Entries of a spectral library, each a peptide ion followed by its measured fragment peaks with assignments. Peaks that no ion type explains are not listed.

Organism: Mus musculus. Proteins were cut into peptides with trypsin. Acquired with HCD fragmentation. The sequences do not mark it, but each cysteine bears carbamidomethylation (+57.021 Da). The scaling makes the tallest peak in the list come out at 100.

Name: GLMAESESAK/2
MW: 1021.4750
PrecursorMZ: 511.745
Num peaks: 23
129.102 7 y1-H2O
130.086 2 y1-NH3
143.118 55 a2
147.112 6 y1
171.113 15 b2
175.090 12 internal MA-CO
199.070 3 internal ES-H2O
201.088 4 internal AE
203.085 7 internal MA
217.081 4 internal ES
218.150 7 y2
286.104 4 internal SES-H2O
302.154 9 b3
304.113 6 internal SES
305.183 17 y3
434.225 7 y4
503.251 4 y5-H2O
521.259 34 y5
632.291 11 y6-H2O
650.299 49 y6
703.333 5 y7-H2O
721.336 100 y7
852.377 54 y8
P(correct): 99%

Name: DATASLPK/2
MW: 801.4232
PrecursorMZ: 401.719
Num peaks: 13
129.103 39 y1-H2O
130.086 25 y1-NH3
147.113 46 y1
159.077 69 a2
187.071 16 b2
226.154 16 y2-H2O
244.166 100 y2
260.123 7 a3
288.122 5 b3
357.248 6 y3
444.287 12 y4
515.320 15 y5
616.371 18 y6
P(correct): 99%